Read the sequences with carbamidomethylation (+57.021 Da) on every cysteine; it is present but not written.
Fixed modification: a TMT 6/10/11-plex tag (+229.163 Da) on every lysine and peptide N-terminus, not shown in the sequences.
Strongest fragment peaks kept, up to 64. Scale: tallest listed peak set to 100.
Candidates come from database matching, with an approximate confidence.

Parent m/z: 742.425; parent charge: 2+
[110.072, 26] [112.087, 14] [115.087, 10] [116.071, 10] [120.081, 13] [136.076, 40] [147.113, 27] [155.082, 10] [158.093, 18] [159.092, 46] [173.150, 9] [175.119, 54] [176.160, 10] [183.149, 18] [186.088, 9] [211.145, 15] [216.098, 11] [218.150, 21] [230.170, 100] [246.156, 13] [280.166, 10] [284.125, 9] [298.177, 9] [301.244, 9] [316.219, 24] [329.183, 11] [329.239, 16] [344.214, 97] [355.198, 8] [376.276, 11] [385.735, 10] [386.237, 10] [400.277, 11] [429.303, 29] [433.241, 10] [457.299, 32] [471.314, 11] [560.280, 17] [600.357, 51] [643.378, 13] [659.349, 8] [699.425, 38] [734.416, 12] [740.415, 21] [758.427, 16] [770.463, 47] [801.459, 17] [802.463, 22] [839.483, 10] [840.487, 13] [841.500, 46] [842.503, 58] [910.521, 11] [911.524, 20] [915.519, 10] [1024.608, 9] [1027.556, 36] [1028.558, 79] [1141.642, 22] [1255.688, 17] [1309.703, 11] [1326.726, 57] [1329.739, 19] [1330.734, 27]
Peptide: NLPEGVALQASR
Certainty: firm
Elemental formula: C61[13C]4H111N18[15N]O20
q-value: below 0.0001
Precursor neutral mass: 1482.835 Da
Annotated peaks: 112.087 R-NH3 immonium | 158.093 y1-NH3+ | 175.119 y1+ | 230.170 whole tag | 284.125 int PEG | 316.219 a1+ | 344.214 b1+ | 429.303 a2+ | 457.299 b2+ | 740.415 b5+ | 801.459 y8+ | 839.483 b6+ | 910.521 b7+ | 1027.556 y10+

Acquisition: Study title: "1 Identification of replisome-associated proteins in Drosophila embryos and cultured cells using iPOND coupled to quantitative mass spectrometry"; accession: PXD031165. The specimen is from Drosophila melanogaster. Sample details: extract: iPOND streptavidin pull-down of EdU-labelled nascent chromatin; multiplexed conditions: EdU pulse and thymidine chase replicates. Digestion of the proteins employed trypsin. Fragmented using HCD.